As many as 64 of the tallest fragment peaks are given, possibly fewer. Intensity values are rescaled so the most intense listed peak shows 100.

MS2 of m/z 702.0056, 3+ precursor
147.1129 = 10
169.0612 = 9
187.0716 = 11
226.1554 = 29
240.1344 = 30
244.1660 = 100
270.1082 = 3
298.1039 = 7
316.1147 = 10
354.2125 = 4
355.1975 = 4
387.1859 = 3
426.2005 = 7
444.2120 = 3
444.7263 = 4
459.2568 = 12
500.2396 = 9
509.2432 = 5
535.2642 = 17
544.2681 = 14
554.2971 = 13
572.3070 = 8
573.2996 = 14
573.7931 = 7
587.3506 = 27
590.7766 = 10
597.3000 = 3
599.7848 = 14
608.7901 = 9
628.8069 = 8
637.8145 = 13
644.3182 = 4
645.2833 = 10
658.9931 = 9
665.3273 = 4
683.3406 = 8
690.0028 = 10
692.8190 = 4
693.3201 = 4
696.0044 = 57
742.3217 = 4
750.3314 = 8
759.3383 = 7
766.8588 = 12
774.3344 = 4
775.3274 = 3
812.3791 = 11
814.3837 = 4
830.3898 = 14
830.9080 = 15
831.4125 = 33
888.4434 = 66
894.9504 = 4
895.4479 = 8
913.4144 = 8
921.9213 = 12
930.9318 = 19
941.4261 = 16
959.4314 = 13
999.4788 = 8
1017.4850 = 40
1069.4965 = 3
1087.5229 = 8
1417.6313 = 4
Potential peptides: {"IGWVC(cam)DLDKAWDQC(cam)IPK": "moderate, 70%"}
Interpreted peaks: 244.1660 [y2]; 696.0044 [p-H2O^3]; 1017.4850 [y8]; 226.1554 [y2-H2O]; 930.9318 [b15^2]; 535.2642 [b9-H2O^2]; 941.4261 [b8-H2O]; 573.2996 [y9^2]; 544.2681 [b9^2]; 959.4314 [b8]; 921.9213 [b15-H2O^2]; 147.1129 [y1]; 500.2396 [y8-H2O^2]; 999.4788 [y8-H2O]; 1087.5229 [b9]; 509.2432 [y8^2]

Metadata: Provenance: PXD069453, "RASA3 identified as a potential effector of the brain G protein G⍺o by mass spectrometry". Source species: Mus musculus. Whole brain lysate pretreated with GDP or GTPγS; anti-Gαo or control IgG crosslinked-bead IP; short SDS-PAGE gel plug, in-gel trypsin digestion; nanoACQUITY UPLC C18, Q Exactive Plus DDA HCD. Sample conditions: material: whole brain lysate immunoprecipitate; treatment: control IgG IP; extract: gel plug in-gel tryptic digest. The proteins underwent trypsin digestion. The data come from Q Exactive Plus.